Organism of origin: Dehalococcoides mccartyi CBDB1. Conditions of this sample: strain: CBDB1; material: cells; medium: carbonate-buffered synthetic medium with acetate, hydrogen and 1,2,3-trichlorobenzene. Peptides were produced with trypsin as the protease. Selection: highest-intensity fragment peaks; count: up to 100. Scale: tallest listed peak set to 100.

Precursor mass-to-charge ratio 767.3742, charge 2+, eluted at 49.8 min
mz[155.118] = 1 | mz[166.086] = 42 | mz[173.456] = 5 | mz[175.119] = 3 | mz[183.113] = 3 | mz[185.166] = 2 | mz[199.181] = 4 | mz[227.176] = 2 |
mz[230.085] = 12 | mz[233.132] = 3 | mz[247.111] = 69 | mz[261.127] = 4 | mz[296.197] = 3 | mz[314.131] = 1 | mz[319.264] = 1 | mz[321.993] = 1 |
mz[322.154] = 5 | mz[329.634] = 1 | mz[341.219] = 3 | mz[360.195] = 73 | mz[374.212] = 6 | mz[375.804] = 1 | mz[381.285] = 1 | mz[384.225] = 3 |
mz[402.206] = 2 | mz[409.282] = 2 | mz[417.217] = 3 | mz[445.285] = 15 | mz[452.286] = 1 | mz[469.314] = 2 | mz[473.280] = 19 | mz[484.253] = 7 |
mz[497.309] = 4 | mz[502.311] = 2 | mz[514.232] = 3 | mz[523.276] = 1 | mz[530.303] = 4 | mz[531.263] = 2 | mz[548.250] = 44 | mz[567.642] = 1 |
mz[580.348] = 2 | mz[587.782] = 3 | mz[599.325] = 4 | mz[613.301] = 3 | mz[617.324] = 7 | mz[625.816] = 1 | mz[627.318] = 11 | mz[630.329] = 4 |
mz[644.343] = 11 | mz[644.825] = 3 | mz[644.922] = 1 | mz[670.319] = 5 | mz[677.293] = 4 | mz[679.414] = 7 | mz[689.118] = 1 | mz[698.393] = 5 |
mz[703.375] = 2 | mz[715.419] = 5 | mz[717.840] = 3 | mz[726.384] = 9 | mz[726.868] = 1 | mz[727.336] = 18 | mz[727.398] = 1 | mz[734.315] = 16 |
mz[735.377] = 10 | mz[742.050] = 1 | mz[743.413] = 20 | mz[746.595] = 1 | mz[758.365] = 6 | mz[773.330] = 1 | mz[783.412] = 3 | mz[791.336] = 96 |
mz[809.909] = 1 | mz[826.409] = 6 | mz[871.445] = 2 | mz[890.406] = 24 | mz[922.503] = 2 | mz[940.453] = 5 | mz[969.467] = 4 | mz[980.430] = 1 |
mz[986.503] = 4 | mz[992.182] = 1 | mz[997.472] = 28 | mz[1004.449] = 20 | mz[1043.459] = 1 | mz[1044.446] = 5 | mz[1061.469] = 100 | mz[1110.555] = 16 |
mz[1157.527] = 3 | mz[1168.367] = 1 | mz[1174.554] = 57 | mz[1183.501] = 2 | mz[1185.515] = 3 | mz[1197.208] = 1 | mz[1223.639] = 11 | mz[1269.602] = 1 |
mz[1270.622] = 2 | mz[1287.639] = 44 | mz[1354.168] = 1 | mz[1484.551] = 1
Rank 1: VM[+15.9949]IIGNVGGEPEM[+15.9949]R
Chance of being right: 99%
Lower-ranked matches: none in contention
Chemical formula: C63H108N18O22S2 | Cleavages seen: 12 of 13 | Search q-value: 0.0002 | Source protein: Single-stranded DNA-binding protein (ssb, A0A916P517) | Residues: 7-20 | Neutral mass: 1532.734 Da
Marked peaks: y1 (175.119), y2 (322.154), y4 (548.250), y5 (677.293), y6 (734.315), y7 (791.336), y8 (890.406), y9 (1004.449), y10 (1061.469), y11 (1174.554), y11^2 (587.782), y12 (1287.639), y13^2 (717.840), b2 (247.111), b3 (360.195), b4 (473.280), b5 (530.303), b6 (644.343), b7 (743.413), b10 (986.503), y4-CH4SO (484.253), y6-CH4SO (670.319), y7-CH4SO (727.336), y7-H2O (773.330), y8-CH4SO (826.409), y9-CH4SO (940.453), y10-CH4SO (997.472), y10-H2O (1043.459), y10-NH3 (1044.446), y11-CH4SO (1110.555), y11-NH3 (1157.527), y12-CH4SO (1223.639), y12-NH3 (1270.622), b2-CH4SO (183.113), b3-CH4SO (296.197), b4-CH4SO (409.282), b6-CH4SO (580.348), b6-NH3 (627.318), b7-CH4SO (679.414), b7-NH3 (726.384), b8-NH3 (783.412), b10-CH4SO (922.503), b10-NH3 (969.467), a4 (445.285), a7 (715.419), p-CH4SO^2 (735.377), p-H2O^2 (758.365), internal-II-CO (199.181), internal-II (227.176), internal-M[+15.9949]I-CO (233.132), internal-M[+15.9949]I (261.127), internal-M[+15.9949]II (374.212), internal-IGNV (384.225)